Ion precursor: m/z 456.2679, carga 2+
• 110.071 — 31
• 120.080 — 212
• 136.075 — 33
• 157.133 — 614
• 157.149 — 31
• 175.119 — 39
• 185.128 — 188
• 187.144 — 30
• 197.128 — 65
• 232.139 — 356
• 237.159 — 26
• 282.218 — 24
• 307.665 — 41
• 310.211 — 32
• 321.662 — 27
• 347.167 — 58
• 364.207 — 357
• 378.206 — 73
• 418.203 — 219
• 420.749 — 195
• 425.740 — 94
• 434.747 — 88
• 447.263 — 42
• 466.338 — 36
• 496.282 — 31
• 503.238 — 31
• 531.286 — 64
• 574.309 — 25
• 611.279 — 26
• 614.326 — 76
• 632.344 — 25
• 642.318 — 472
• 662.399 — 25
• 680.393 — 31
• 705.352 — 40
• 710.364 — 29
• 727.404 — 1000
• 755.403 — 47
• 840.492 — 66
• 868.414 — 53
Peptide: ALLT[-18.0106]LADGR
ID confidence: 0.90
Precursor mass error: -2.6 ppm
Matched intensity: 70%
Protein's organism: Homo sapiens
Fragment assignments: a2 at 157.133, y1 at 175.119, b2 at 185.128, internal-LT[-18.0106] at 197.128, y2 at 232.139, y6 2+ at 307.665, internal-LLT[-18.0106] at 310.211, y3 at 347.167, y7 2+ at 364.207, y4 at 418.203, y8 2+ at 420.749, precursor-H2O 2+ at 447.263, y5 at 531.286, y6 at 614.326, b7 at 680.393, y7 at 727.404, y8 at 840.492

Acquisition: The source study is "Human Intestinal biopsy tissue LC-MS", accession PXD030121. Sample organism: Homo sapiens. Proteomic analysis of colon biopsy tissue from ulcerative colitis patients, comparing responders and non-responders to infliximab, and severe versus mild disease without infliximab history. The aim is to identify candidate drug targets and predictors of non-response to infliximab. Experimental condition: material: colon biopsy tissue; clinical group: severe ulcerative colitis; treatment: none (no infliximab history). The digestion used trypsin. Instrument: Orbitrap Exploris 480; fragmentation: HCD.